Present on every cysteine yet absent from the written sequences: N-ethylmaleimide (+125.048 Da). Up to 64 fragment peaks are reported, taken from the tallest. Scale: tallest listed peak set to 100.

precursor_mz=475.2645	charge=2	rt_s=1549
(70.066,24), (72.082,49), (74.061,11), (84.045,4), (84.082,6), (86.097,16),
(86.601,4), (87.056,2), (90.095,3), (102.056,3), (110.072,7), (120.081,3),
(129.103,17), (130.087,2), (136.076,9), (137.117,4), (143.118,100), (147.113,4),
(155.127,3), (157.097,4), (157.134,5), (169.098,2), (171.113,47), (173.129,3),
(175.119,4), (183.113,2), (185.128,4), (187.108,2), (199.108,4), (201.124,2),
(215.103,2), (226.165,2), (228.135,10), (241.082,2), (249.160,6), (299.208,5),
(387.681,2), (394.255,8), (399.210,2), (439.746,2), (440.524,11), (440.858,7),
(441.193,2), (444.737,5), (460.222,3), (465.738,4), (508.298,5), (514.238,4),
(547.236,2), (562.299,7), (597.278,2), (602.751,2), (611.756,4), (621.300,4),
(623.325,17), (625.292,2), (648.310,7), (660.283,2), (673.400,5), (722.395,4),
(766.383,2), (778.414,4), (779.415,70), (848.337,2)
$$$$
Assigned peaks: 143.118 a2, 779.415 y8, 72.082 imm(V), 171.113 b2, 70.066 imm(P), 623.325 y6, 129.103 internal-VG-CO, 228.135 b3, 394.255 y4, 508.298 y5, 137.117 y1-H2O, 722.395 y7, 157.097 internal-VG, 155.127 y1, 187.108 internal-VD-CO, 87.056 imm(N), 439.746 y9(2+), 226.165 y2, 215.103 internal-VD, 169.098 internal-PA
Best hit: AVGVDNPAAK[Label:13C(6)15N(2)], 99%
Modifications: a heavy SILAC label on K10; Molecular formula: C34[13C]6H68N10[15N]2O14; Theoretical neutral mass: 948.5120 Da; Protein's organism: Drosophila melanogaster; Residues the ladder does not order: P7-A8

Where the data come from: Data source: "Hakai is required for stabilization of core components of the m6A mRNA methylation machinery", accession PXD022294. The sample was sourced from Drosophila melanogaster. Recorded for this sample: strain: S2R+; material: cells; silac mix: Hakai knockdown (heavy) vs lacZ control knockdown (light), forward. Digestion protease: trypsin. Recorded with HCD fragmentation (instrument: Q Exactive Plus).